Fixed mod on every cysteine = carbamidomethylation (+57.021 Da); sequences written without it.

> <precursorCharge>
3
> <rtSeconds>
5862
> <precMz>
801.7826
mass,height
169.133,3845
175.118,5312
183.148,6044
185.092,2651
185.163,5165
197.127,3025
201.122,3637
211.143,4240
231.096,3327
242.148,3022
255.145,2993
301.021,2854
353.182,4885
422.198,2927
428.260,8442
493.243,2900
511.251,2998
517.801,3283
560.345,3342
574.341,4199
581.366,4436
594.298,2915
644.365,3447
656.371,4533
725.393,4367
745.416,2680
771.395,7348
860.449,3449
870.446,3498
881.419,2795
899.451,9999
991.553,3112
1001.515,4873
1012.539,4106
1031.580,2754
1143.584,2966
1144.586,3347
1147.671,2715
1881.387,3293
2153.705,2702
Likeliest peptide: RLKPDDVPLLIMLQDVEPVGR
Reliability: confident, 99%
Mods: none | Elemental formula: C107H183N29O31S | Monoisotopic mass: 2402.3356 Da | Cleavages seen: 10 of 20 | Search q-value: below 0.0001 | Protein: Gamma-butyrobetaine hydroxylase-like N-terminal domain-containing protein (NITMOv2_3423, A0A0K2GFS4) | Organism: Nitrospira moscoviensis | Precursor neutral mass: 2402.326 Da | Order not fixed by the main ion series: R1-D6, V7-L9, V16-E17, P18-G20
Identified fragments: y8 899.451, y4 428.260, y7 771.395, y1 175.118, y6 656.371, b6 725.393, b10²⁺ 574.341, y9 1012.539, y10 isotope 1144.586, b9²⁺ 517.801, y10 1143.584, b10 1147.671

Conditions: Taxon: Nitrospira moscoviensis. Recorded for this sample: run type: fraction series; strain: M-1; genome: NZ_CP011801.1; material: cells; medium: NOB mineral salts medium with nitrite; setting: membrane bioreactor, steady state; extract: soluble protein fraction, high pH reversed-phase fractionated; fraction: high pH fraction 6. Proteins were subjected to digestion with trypsin. Note that the instrument was Q Exactive.